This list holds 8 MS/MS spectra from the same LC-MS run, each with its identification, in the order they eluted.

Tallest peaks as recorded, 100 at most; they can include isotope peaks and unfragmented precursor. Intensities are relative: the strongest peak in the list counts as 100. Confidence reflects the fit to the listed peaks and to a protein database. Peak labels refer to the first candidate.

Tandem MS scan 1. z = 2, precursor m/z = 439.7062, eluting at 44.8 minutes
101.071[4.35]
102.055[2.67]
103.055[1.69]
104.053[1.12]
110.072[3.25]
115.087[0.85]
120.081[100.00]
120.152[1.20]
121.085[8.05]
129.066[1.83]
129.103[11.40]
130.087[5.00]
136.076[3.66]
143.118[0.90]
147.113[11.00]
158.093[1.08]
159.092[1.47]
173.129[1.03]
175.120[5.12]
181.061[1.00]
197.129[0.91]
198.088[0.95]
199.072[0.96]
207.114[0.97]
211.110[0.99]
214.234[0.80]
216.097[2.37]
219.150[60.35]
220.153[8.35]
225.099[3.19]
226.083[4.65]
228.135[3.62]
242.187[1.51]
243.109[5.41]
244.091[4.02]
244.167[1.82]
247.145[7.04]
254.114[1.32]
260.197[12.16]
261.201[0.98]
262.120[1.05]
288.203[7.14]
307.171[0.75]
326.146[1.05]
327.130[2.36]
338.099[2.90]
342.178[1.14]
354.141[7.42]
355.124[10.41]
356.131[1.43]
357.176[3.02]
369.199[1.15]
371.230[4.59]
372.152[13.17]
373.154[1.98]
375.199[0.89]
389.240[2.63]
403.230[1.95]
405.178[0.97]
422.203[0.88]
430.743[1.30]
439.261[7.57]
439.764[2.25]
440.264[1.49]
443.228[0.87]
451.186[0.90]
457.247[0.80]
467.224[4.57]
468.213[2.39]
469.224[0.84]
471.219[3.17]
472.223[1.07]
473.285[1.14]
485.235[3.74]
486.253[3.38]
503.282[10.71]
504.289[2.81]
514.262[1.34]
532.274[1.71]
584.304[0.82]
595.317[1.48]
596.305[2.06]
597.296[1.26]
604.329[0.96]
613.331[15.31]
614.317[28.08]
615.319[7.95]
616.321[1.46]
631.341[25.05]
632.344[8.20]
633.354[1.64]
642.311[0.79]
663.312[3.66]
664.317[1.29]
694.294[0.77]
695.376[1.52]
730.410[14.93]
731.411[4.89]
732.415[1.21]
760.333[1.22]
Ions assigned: y1 +R = 175.120, y2 +L = 288.203, y3 +D = 403.230, y4 +E = 532.274, y5 +M = 663.312, b2 +TN = 216.097, y1-NH3 = 158.093, y4-H2O = 514.262, y6-NH3 = 760.333, b2-H2O = 198.088, b2-NH3 = 199.072, Imm-E = 102.055, Imm-M = 104.053, y5 isotope = 664.317
Suggested sequence: TNMEDLR - 90%
Chemical formula: C34H59N11O14S
Calculated mass: 877.3964 Da
Share of listed intensity explained: 6%
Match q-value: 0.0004

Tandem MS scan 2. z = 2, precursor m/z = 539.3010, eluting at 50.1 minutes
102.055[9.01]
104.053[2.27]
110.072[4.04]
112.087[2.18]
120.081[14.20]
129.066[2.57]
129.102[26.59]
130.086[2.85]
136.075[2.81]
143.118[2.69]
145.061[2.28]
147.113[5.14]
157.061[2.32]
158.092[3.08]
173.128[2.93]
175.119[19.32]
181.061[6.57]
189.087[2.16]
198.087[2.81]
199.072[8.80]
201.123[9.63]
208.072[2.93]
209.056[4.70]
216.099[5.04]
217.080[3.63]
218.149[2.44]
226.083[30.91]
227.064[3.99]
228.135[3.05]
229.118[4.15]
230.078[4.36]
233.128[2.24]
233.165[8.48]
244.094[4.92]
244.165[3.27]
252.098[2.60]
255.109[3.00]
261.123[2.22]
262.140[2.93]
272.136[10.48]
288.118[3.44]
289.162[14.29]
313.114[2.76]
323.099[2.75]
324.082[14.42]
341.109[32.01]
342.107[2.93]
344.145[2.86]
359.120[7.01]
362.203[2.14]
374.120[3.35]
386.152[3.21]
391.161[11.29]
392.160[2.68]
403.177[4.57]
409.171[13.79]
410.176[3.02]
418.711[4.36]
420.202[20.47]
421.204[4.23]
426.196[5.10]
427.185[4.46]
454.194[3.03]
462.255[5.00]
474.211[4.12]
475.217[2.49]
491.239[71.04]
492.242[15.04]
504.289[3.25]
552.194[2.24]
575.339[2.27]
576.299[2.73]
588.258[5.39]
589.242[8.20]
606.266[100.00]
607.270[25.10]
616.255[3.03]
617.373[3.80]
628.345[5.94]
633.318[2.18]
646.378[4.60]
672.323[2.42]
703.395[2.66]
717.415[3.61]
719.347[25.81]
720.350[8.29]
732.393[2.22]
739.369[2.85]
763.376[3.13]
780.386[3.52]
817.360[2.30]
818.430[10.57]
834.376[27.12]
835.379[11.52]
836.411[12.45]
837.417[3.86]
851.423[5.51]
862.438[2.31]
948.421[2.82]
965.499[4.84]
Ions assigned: y1 +K = 147.113, y4 +SAG = 362.203, y6 +VD = 576.299, y7 +Y = 739.369, y8 +P = 836.411, y8++ = 418.711, y1-H2O = 129.102, y1-NH3 = 130.086, Imm-Y = 136.075, y8 isotope = 837.417
Suggested sequence: KIPYVDSAGK - 90%
Chemical formula: C49H80N12O15
Calculated mass: 1076.5866 Da
Share of listed intensity explained: 8%
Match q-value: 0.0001
Protein match: UDP-N-acetylglucosamine diphosphorylase (DPMN_012763, A0A9D4N328)
Probably mixed in: ENDLDAMNR, 2+, precursor 539.24. Ions: y1 = 175.119, b2 = 244.094, y2 = 289.162, b3 = 359.120, y3 = 420.202, y4 = 491.239, y5 = 606.266, y6 = 719.347, y7 = 834.376, y8 = 948.421

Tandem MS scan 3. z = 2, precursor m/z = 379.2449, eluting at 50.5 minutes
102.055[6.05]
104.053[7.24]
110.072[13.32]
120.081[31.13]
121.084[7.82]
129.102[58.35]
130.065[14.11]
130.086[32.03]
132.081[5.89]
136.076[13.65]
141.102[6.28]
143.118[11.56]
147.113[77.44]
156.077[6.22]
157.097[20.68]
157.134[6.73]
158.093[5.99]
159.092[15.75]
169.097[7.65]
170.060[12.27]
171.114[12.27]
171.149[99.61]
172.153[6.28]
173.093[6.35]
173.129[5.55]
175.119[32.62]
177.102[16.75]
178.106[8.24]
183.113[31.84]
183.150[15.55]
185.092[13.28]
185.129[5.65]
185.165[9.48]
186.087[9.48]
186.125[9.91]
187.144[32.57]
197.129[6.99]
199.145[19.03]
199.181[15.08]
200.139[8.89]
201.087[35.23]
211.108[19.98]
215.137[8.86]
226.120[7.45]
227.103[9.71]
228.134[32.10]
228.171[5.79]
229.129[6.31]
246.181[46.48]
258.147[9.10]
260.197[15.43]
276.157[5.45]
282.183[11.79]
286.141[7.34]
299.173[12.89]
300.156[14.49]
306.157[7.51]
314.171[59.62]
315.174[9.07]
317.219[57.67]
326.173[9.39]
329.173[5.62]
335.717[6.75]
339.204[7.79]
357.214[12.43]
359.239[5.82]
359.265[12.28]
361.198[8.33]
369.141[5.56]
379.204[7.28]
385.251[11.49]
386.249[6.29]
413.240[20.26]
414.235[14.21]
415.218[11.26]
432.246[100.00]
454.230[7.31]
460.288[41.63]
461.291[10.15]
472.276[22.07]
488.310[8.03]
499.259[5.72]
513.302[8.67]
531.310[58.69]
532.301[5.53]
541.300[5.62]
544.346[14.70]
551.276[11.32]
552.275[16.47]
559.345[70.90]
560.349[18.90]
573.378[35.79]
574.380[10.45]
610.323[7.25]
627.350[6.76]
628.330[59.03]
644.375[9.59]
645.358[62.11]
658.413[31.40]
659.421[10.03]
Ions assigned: y1 +K = 147.113, y2 +V = 246.181, y3 +L = 359.265, y4 +E = 488.310, y5 +A = 559.345, y6 +V = 658.413, b2 +VV = 199.145, y1-H2O = 129.102, y1-NH3 = 130.086, y2-H2O = 228.171, a2 = 171.149, VAE internal = 300.156, AEL internal = 314.171, VAEL internal = 413.240, Imm-E = 102.055, a2 isotope = 172.153, AEL internal isotope = 315.174, y5 isotope = 560.349, y6 isotope = 659.421
Suggested sequence: VVAELVK - 99%
Chemical formula: C35H64N8O10
Calculated mass: 756.4745 Da
Share of listed intensity explained: 32%
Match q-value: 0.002
Protein match: Probable D-lactate dehydrogenase, mitochondrial (DPMN_171111, A0A9D4IDV7)

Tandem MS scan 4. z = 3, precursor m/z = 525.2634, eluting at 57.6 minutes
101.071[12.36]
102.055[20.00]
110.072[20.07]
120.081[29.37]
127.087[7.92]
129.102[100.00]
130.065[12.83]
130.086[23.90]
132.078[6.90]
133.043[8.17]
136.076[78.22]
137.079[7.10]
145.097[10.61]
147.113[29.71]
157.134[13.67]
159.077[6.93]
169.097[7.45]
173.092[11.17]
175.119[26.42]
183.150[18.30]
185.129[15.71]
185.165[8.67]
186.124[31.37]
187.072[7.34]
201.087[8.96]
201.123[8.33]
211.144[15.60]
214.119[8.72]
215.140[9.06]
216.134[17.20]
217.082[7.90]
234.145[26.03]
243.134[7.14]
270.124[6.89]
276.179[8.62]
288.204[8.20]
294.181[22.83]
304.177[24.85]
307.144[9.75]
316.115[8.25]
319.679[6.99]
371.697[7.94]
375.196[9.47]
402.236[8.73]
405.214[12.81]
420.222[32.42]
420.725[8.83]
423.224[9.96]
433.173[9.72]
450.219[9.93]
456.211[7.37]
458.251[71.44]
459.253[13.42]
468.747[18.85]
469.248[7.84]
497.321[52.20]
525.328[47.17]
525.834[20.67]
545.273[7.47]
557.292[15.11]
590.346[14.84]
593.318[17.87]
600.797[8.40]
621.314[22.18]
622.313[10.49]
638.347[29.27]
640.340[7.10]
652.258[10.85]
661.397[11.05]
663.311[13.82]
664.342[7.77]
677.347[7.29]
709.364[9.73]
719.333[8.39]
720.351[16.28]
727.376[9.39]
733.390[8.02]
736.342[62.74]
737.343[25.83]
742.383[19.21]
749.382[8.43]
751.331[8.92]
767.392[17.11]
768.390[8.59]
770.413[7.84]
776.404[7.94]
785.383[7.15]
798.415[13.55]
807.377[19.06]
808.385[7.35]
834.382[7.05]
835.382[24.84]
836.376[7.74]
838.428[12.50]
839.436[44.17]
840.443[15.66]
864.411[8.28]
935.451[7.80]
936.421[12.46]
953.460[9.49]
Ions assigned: y1 +K = 147.113, y2 +F = 294.181, y3 +E = 423.224, y5 +SK = 638.347, y5++ = 319.679, y6 +E = 767.392, y7 +A = 838.428, y8 +D = 953.460, b2 +RF = 304.177, b4 +PG = 458.251, b5 +Y = 621.314, b6 +D = 736.342, b7 +A = 807.377, b8 +E = 936.421, y1-H2O = 129.102, y1-NH3 = 130.086, y3-H2O = 405.214, y6-H2O = 749.382, y6-H2O++ = 375.196, y8-H2O = 935.451, a2 = 276.179, a5 = 593.318, DAE internal = 316.115, PGYD internal = 433.173, Imm-E = 102.055, Imm-F = 120.081, Imm-Y = 136.076, Imm-Y isotope = 137.079, b4 isotope = 459.253, b5 isotope = 622.313, b6 isotope = 737.343, y6 isotope = 768.390, b7 isotope = 808.385
Suggested sequence: RFPGYDAESKEFK - 90%
Chemical formula: C72H104N18O22
Calculated mass: 1572.7573 Da
Share of listed intensity explained: 45%
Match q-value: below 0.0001
Protein match: Large ribosomal subunit protein uL18 (DPMN_151457, A0A9D4J6Z2)

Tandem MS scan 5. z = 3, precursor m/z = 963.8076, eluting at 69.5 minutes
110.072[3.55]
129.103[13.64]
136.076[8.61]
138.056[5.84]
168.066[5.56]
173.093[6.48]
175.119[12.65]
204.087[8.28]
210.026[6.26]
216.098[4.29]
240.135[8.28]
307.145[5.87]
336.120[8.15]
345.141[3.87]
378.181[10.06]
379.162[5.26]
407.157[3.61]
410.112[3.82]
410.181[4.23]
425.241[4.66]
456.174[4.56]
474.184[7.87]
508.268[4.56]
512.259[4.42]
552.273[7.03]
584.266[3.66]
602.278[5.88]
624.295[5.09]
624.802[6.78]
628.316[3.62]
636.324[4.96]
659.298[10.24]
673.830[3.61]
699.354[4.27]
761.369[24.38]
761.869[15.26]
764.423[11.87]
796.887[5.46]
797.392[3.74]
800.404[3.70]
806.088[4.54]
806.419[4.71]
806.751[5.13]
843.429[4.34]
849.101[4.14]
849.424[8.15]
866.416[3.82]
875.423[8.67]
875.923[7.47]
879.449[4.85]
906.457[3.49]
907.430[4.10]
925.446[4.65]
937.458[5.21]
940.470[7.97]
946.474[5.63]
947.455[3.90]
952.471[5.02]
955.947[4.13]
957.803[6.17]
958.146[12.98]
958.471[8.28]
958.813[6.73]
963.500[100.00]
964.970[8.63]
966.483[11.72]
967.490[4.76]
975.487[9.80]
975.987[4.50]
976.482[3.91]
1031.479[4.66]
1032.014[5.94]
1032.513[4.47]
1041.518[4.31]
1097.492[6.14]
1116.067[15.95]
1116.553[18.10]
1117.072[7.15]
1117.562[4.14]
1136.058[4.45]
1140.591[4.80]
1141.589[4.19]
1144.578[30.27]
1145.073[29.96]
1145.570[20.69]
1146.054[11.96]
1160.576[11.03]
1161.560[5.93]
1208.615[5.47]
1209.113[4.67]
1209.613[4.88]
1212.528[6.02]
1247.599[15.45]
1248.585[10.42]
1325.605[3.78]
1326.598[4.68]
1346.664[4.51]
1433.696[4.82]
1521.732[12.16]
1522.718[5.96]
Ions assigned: y1 +R = 175.119, y3 +FW = 508.268, y4 +Q = 636.324, y5 +K = 764.423, y6 +D = 879.449, y7 +S = 966.483, y8++ +H = 552.273, y9 +G = 1160.576, y10 +S = 1247.599, y10++ = 624.295, y11 +V = 1346.664, y11++ = 673.830, b3 +ASG = 216.098, prec-H2O+++ = 957.803, prec-NH3+++ = 958.146, Imm-H = 110.072, y10++ isotope = 624.802, y7 isotope = 967.490
Suggested sequence: ASGDEKGPALTVSQTTVSGHSDKQFWR - 90%
Chemical formula: C124H193N37O43
Calculated mass: 2888.4053 Da
Share of listed intensity explained: 16%
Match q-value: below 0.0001
Protein match: Dolichyl-diphosphooligosaccharide--protein glycosyltransferase subunit 1 (DPMN_005286, A0A9D4MRV9)

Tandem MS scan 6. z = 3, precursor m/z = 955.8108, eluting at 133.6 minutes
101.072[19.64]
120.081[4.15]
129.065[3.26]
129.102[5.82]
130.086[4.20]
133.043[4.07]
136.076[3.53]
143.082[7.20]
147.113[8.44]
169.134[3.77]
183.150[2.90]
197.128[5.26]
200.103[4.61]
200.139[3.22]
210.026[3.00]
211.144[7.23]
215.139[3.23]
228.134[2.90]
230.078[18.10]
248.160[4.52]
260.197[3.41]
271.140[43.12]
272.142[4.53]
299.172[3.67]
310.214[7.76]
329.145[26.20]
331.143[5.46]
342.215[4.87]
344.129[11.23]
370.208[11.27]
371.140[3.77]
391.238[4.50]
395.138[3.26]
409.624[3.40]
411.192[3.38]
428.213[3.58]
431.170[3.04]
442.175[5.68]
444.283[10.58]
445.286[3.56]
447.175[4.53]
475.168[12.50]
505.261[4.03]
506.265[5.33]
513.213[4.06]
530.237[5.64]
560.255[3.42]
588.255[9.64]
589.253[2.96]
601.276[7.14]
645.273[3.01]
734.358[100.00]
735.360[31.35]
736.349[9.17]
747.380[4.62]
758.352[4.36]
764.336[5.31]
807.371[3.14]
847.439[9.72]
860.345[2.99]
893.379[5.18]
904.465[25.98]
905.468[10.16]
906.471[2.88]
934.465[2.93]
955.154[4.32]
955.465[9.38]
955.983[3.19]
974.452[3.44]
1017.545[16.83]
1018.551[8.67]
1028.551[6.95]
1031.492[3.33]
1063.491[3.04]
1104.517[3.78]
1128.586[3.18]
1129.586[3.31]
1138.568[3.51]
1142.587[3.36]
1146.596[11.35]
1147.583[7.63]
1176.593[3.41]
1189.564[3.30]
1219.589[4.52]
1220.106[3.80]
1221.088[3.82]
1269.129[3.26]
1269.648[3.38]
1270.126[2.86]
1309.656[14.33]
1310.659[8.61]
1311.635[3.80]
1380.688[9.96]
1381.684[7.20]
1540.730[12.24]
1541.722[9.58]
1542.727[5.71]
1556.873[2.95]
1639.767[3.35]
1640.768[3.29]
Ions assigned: y1 +K = 147.113, y4 +TEQ = 505.261, y6 +EL = 747.380, y9 +PAI = 1028.551, y10 +N = 1142.587, y16++ = 974.452, y20++ = 1219.589, y21++ +V = 1269.129, b2 +ND = 230.078, b3 +V = 329.145, b4 +V = 428.213, y1-H2O = 129.102, y1-NH3 = 130.086, y9-NH3++ = 506.265, y22-H2O++ = 1309.656, b4-NH3 = 411.192, Imm-Q = 101.072, Imm-C(cam) = 133.043, Imm-Y = 136.076
Suggested sequence: NDVVYLTIC[+57.0215]LEDC[+57.0215]KNPAIELTEQK - 90%
Chemical formula: C123H201N31O43S2
Calculated mass: 2864.3936 Da
Share of listed intensity explained: 19%
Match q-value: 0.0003
Protein match: CS domain-containing protein (DPMN_059632, A0A9D4HGT2)

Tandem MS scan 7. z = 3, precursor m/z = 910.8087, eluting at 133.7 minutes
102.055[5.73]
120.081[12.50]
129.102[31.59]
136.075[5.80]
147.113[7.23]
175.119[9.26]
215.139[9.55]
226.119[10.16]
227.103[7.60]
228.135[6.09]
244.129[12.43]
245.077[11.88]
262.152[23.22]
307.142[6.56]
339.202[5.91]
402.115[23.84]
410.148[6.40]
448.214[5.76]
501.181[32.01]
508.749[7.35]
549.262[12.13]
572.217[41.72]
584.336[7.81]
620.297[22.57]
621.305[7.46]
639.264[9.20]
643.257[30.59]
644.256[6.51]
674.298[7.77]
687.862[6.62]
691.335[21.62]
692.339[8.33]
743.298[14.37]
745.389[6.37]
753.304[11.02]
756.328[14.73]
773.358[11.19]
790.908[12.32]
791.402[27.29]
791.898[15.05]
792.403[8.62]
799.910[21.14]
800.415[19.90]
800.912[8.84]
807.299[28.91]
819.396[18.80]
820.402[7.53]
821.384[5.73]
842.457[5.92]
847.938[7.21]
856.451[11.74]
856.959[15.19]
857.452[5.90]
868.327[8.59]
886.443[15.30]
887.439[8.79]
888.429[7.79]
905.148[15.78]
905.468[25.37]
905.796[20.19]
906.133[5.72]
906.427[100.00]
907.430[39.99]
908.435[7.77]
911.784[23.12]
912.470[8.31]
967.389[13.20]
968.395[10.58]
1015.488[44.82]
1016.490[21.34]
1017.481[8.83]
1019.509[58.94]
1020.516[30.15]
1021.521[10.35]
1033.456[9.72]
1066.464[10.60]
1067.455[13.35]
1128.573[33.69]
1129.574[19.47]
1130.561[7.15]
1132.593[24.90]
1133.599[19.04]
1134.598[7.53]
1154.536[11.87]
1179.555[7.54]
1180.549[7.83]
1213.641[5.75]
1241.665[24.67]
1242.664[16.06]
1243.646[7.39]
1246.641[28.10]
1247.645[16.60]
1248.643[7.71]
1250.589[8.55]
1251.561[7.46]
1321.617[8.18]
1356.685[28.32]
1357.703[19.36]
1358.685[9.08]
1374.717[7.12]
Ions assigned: y1 +R = 175.119, y2 +S = 262.152, y4 +GE = 448.214, y5 +T = 549.262, y6 +A = 620.297, y7 +A = 691.335, y8 +Q = 819.396, y9 +S = 906.427, y10 +I = 1019.509, y11 +L = 1132.593, y12 +N = 1246.641, y13 +K = 1374.717, y13++ = 687.862, y14++ +D = 745.389, b5 = 674.298, b6 +V = 773.358, b7 +L = 886.443, b8 +E = 1015.488, b9 +I = 1128.573, b10 +L = 1241.665, b11 +D = 1356.685, b13++ +KN = 799.910, b14++ +L = 856.451, y9-H2O = 888.429, b6-NH3 = 756.328, b13-H2O++ = 790.908, b13-NH3++ = 791.402, b14-NH3++ = 847.938, a1 = 102.055, a2 = 215.139, NL internal = 228.135, DK internal = 244.129, y6 isotope = 621.305, y7 isotope = 692.339, b13-NH3++ isotope = 791.898, b13-NH3++ 2nd isotope = 792.403, b13++ isotope = 800.415, b13++ 2nd isotope = 800.912, y8 isotope = 820.402, b14++ isotope = 856.959, b7 isotope = 887.439, y9 isotope = 907.430, y9 2nd isotope = 908.435, b8 isotope = 1016.490, y10 isotope = 1020.516, y10 2nd isotope = 1021.521, b9 isotope = 1129.574, y11 isotope = 1133.599, y11 2nd isotope = 1134.598, b10 isotope = 1242.664, y12 isotope = 1247.645, y12 2nd isotope = 1248.643
Suggested sequence: EIC[+57.0215]RDVLEILDKNLISQAATGESR - 99%
Chemical formula: C114H196N34O41S
Calculated mass: 2729.4018 Da
Share of listed intensity explained: 61%
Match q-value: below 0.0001
Protein match: 14-3-3 protein epsilon (DPMN_015430, A0A9D4NB14)

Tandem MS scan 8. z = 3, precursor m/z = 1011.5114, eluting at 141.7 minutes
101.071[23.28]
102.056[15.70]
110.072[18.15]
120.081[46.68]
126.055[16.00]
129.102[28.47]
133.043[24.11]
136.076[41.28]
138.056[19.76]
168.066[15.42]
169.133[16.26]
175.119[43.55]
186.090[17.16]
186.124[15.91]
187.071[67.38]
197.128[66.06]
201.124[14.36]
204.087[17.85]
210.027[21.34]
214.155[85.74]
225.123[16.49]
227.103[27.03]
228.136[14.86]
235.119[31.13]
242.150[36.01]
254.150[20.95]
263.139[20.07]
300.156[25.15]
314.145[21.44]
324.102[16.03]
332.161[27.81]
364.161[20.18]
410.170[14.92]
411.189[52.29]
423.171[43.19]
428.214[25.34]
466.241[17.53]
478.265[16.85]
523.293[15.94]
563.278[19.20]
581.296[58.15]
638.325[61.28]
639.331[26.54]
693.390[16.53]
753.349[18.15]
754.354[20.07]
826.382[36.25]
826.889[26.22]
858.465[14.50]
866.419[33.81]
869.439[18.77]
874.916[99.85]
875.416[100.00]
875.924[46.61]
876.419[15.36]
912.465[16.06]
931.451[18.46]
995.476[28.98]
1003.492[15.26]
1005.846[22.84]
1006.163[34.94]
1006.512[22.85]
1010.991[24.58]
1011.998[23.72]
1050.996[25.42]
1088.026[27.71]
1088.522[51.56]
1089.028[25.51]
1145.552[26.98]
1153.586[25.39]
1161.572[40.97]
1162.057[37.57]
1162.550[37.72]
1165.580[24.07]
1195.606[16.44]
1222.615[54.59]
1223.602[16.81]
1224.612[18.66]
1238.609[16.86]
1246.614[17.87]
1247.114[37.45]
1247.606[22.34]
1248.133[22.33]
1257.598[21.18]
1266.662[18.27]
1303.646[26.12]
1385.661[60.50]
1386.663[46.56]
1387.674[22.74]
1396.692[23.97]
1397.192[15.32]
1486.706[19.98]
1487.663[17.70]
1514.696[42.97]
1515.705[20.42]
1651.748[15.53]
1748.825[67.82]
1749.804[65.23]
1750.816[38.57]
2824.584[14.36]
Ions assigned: y1 +R = 175.119, y4 +GYA = 466.241, y6 +AT = 638.325, y7 +D = 753.349, y9 +EL = 995.476, y11 +GL = 1165.580, y12 +G = 1222.615, y13 +Y = 1385.661, y14 +E = 1514.696, y15 +H = 1651.748, y15++ = 826.382, y16 +P = 1748.825, y16++ = 874.916, y17++ +I = 931.451, y20++ +GQQ = 1088.026, y21++ +F = 1161.572, y23++ +GL = 1246.614, b2 +QL = 242.150, b4 +GE = 428.214, b8 = 858.465, y16-NH3++ = 866.419, y19-NH3++ = 1050.996, b2-NH3 = 225.123, b4-NH3 = 411.189, b5-H2O = 523.293, b6-NH3 = 581.296, b7-H2O = 693.390, b11-H2O = 1153.586, b12-H2O = 1266.662, b23-H2O++ = 1224.612, b25-H2O++ = 1303.646, a1 = 101.071, a2 = 214.155, prec-NH3+++ = 1005.846, GE internal = 187.071, PH internal = 235.119, LGE internal = 300.156, GQQ internal = 314.145, PHE internal = 364.161, Imm-E = 102.056, Imm-H = 110.072, Imm-F = 120.081, Imm-Y = 136.076, y6 isotope = 639.331, y15++ isotope = 826.889, y16++ isotope = 875.416, y16++ 2nd isotope = 875.924, y16++ 3rd isotope = 876.419, y20++ isotope = 1088.522, y20++ 2nd isotope = 1089.028, y23++ isotope = 1247.114, y23++ 2nd isotope = 1247.606, y13 isotope = 1386.663, y13 2nd isotope = 1387.674, y14 isotope = 1515.705
Suggested sequence: QLGELGLFGQQIPHEYGGLELDATGYAR - 99%
Chemical formula: C136H206N36O43
Calculated mass: 3031.5039 Da
Share of listed intensity explained: 64%
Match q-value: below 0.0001
Protein match: Acyl-CoA dehydrogenase (DPMN_117821, A0A9D4GGF1)

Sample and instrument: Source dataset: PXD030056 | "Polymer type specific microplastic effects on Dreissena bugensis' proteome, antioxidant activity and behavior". Species sampled: Dreissena rostriformis bugensis. The sample: material: digestive gland. Digestion enzyme: trypsin. Which instrument? Q Exactive HF-X.